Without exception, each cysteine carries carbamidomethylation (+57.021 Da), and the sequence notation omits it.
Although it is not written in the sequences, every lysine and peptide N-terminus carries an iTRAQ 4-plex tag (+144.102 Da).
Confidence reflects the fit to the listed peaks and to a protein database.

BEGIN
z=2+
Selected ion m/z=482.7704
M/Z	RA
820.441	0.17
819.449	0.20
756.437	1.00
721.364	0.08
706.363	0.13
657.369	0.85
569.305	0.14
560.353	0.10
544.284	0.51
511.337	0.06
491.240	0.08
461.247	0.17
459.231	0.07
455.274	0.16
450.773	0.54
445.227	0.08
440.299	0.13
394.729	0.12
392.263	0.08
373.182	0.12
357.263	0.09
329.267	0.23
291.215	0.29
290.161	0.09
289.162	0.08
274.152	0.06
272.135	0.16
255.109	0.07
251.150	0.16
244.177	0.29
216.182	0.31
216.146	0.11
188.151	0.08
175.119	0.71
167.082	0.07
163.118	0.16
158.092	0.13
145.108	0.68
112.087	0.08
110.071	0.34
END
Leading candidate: VIM[Oxidation]ATNR - 0.50; else VLM[Oxidation]ATNR - 0.50
Fragment assignments, taking the likeliest candidate: 112.087 immonium R-NH3, 145.108 tag ion, 158.092 y1-NH3, 175.119 y1, 216.182 a1, 244.177 b1, 272.135 y2-NH3, 289.162 y2, 329.267 a2, 357.263 b2, 373.182 y3-NH3, 440.299 b3-CH4SO, 450.773 precursor-CH4SO++, 461.247 y4, 511.337 b4-CH4SO, 544.284 y5-CH4SO, 657.369 y6-CH4SO, 721.364 y6

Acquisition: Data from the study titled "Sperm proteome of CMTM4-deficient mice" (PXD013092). organism=Mus musculus. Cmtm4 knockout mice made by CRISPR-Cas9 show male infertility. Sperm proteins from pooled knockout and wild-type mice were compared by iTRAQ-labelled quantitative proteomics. Sample conditions: material: sperm; itraq mix: Cmtm4 knockout and wild type. Enzymatic digestion was performed using trypsin. Run on Q Exactive.